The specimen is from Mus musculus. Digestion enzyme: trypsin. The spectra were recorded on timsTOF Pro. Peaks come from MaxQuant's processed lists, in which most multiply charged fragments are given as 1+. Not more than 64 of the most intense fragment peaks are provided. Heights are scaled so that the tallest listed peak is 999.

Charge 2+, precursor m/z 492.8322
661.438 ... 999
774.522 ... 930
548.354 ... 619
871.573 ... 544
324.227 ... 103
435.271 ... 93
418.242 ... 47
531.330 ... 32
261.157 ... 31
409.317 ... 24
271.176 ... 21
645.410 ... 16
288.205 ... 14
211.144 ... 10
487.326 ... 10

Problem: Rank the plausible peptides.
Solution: LPLIIFLR 99%

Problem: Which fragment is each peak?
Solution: 661.438 is y5+, 774.522 is y6+, 548.354 is y4+, 871.573 is y7+, 324.227 is b3+, 435.271 is y3+, 418.242 is y3-NH3+, 531.330 is y4-NH3+, 261.157 is int(IF), 271.176 is y2-NH3+, 288.205 is y2+, 211.144 is b2+, 487.326 is int(LIIF)

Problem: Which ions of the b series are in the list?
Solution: b2 and b3.